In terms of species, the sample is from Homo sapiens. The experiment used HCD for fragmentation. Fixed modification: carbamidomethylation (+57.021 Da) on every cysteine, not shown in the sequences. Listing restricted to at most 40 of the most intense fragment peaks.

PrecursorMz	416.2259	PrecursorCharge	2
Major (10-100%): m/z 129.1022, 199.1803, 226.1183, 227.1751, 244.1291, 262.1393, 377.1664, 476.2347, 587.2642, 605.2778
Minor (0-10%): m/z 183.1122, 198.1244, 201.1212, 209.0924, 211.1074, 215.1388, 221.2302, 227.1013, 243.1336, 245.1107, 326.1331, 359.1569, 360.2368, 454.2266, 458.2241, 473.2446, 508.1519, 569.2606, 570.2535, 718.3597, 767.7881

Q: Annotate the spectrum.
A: 199.1803: a2; 215.1388: int IE-CO; 227.1751: b2; 243.1336: int IE; 244.1291: y2-H2O; 245.1107: y2-NH3; 262.1393: y2; 359.1569: y3-H2O; 377.1664: y3; 458.2241: y4-H2O; 476.2347: y4; 587.2642: y5-H2O; 605.2778: y5; 718.3597: y6

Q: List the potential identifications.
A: {"LIEVDKD": "near certain, 98%"}

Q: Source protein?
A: Branched-chain-amino-acid aminotransferase, mitochondrial (BCAT2, O15382), residues 151 to 157 (shared; other genes: 1).

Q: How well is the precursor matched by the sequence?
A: Computed m/z 416.2266, giving -1.6 ppm error.

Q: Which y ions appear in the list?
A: y2, y3, y4, y5 and y6.

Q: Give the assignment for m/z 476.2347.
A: The peak at m/z 476.2347 belongs to y4, i.e. the last 4 residues (VDKD), charge 1+.